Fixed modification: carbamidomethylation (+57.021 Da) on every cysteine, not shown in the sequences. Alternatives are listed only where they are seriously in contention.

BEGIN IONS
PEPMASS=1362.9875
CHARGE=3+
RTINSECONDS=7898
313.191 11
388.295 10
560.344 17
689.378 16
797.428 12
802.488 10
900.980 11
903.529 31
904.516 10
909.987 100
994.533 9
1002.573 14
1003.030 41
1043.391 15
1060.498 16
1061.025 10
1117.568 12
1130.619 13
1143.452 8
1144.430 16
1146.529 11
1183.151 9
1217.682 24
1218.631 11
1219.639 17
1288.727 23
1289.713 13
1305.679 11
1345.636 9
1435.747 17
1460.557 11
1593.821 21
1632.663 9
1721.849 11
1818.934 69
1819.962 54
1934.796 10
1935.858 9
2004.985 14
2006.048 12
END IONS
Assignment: QAIDDDCNQTGQMTAGFLDWPQGTFASQVTLEGDKLK isolated at M+1
Posterior probability: 0.80
Competing matches: QAIDDDCNQTGQMTAGFLDWPQ[Deamidated]GTFASQVTLEGDKLK [0.05]
Deamidation and a 13C precursor both add about 1 Da.
Precursor neutral mass: 4085.941 Da (M+1 peak)
Annotation (first sequence):
388.30: y3
560.34: y5
689.38: y6
903.53: y8
1002.57: y9
1217.68: y11
1288.73: y12
1593.82: y15
797.43: y15^2
1818.93: y17
909.99: y17^2
1003.03: y18^2
313.19: b3
900.98: y17-H2O^2
994.53: y18-NH3^2
1043.39: b9-NH3
1143.45: b10-H2O
1144.43: b10-NH3
1460.56: b13-NH3
1632.66: b15-NH3

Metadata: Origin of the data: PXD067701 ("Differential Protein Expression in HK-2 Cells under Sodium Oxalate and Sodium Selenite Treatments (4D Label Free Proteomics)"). Sample species: Homo sapiens. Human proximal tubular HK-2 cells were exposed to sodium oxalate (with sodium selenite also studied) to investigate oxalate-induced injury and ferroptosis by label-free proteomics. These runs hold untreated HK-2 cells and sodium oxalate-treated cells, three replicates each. Sample details: strain: HK-2; material: cells; treatment: sodium oxalate. Peptides were generated by digestion with trypsin. Peptides were fragmented with HCD and the spectra were recorded on Q Exactive.